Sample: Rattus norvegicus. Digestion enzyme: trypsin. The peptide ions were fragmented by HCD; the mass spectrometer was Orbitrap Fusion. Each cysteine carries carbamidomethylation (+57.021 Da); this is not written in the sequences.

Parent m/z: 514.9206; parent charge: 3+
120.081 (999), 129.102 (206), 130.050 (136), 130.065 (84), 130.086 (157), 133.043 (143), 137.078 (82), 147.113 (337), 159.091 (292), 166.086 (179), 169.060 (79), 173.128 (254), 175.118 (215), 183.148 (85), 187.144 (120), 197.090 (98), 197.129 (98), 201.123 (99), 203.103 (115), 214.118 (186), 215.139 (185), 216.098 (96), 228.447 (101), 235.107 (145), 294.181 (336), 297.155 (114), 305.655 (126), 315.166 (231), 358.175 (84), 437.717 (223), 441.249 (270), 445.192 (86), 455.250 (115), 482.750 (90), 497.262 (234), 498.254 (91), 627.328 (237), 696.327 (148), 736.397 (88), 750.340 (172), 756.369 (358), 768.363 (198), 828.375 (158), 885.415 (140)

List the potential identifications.
- VNTLETEEWFFK, 99%

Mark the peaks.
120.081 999 Imm-F
129.102 206 y1-H2O
130.050 136 ?
130.065 84 ?
130.086 157 y1-NH3
133.043 143 ?
137.078 82 ?
147.113 337 y1
159.091 292 Imm-W
166.086 179 ?
169.060 79 ?
173.128 254 ?
175.118 215 ?
183.148 85 ?
187.144 120 int TL-CO
197.090 98 b2-NH3
197.129 98 int TL-H2O
201.123 99 ?
203.103 115 ?
214.118 186 b2
215.139 185 int TL
216.098 96 int NT
228.447 101 ?
235.107 145 ?
294.181 336 y2
297.155 114 b3-H2O
305.655 126 y4-NH3^2+
315.166 231 b3
358.175 84 ?
437.717 223 ?
441.249 270 y3
445.192 86 ?
455.250 115 ?
482.750 90 ?
497.262 234 ?
498.254 91 ?
627.328 237 y4
696.327 148 ?
736.397 88 ?
750.340 172 ?
756.369 358 y5
768.363 198 ?
828.375 158 ?
885.415 140 y6

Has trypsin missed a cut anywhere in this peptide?
Missed sites: 0.